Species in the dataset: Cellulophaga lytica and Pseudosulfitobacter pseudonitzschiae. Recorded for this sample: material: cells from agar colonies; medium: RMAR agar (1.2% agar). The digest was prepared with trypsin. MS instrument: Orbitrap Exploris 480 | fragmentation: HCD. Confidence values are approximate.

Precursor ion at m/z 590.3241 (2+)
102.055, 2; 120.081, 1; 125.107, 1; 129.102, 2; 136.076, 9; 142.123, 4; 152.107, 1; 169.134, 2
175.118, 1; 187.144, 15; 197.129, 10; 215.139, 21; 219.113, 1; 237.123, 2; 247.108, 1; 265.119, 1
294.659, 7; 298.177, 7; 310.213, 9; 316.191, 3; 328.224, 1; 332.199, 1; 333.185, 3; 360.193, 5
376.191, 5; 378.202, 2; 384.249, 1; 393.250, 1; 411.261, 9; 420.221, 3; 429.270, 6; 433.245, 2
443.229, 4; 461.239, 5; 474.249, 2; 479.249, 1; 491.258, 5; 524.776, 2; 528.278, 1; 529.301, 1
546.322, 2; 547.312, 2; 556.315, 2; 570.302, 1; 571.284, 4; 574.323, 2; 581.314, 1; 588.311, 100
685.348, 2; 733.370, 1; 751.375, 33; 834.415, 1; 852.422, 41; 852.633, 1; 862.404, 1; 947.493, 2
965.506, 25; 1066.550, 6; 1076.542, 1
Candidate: LTLTYPASTGR, near certain, 99%
Chemical formula: C52H86N14O17
Monoisotopic mass: 1178.6295 Da
Matched intensity: 86%
Bond coverage: 9 of 10
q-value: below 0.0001
Source protein: Peroxidase (Celly_1157, F0RFN7)
Neutral mass: 1178.634 Da
Residues the ladder does not order: T9-G10
Interpreted peaks:
* 175.118 = y1 +R
* 333.185 = y3 +TG
* 420.221 = y4 +S
* 491.258 = y5 +A
* 588.311 = y6 +P
* 294.659 = y6 2+
* 751.375 = y7 +Y
* 376.191 = y7 2+
* 852.422 = y8 +T
* 965.506 = y9 +L
* 1066.550 = y10 +T
* 215.139 = b2 +LT
* 328.224 = b3 +L
* 429.270 = b4 +T
* 570.302 = y6-H2O
* 571.284 = y6-NH3
* 733.370 = y7-H2O
* 834.415 = y8-H2O
* 947.493 = y9-H2O
* 474.249 = y9-H2O 2+
* 524.776 = y10-H2O 2+
* 197.129 = b2-H2O
* 310.213 = b3-H2O
* 411.261 = b4-H2O
* 574.323 = b5-H2O
* 187.144 = a2
* 581.314 = parent-H2O 2+
* 237.123 = int. TY-CO
* 247.108 = int. TY-H2O
* 265.119 = int. TY
* 360.193 = int. LTY-H2O
* 378.202 = int. LTY
* 479.249 = int. TLTY
* 136.076 = imm(Y)